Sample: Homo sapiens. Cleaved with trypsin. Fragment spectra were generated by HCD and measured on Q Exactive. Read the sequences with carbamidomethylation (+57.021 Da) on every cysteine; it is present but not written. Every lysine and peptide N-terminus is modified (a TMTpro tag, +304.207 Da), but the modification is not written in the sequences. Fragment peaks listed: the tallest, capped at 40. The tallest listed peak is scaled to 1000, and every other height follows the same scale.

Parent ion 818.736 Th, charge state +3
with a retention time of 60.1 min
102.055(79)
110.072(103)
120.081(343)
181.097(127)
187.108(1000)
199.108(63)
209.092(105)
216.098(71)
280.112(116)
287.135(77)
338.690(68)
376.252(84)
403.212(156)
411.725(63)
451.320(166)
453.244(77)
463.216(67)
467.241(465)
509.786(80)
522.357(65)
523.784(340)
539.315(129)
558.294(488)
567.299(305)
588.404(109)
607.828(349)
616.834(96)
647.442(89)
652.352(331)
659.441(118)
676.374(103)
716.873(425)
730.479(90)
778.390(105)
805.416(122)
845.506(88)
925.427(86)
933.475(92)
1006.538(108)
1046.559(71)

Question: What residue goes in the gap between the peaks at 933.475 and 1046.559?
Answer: Measured gap 113.084 versus residue mass 113.084: a match to leucine or isoleucine (L/I).

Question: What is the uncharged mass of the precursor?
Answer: Take the m/z, subtract 1.00728, multiply what remains by 3, and you get 2453.186 Da.

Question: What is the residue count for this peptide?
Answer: Residues: 19.

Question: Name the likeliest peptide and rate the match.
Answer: AYHEQLSVAEITNACFEPA - 99%

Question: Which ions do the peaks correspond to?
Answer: 187.108 (y2); 463.216 (y4); 376.252 (b1); 539.315 (b2); 676.374 (b3); 338.690 (b3^2+); 805.416 (b4); 403.212 (b4^2+); 933.475 (b5); 467.241 (b5^2+); 1046.559 (b6); 523.784 (b6^2+); 567.299 (b7^2+); 616.834 (b8^2+); 652.352 (b9^2+); 716.873 (b10^2+); 558.294 (b7-H2O^2+); 607.828 (b8-H2O^2+); 216.098 (internal-TN); 287.135 (internal-TNA); 102.055 (immonium E); 110.072 (immonium H); 120.081 (immonium F)

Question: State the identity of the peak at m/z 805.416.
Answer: The ion at m/z 805.416 is b4, corresponding to the first 4 residues (AYHE), charge 1+.

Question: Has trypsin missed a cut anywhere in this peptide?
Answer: None were missed.

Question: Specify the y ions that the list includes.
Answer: y2 and y4.

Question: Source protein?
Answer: Tubulin alpha-1A chain (TUBA1A, Q71U36), residues 281 to 299 (shared; other genes: 4).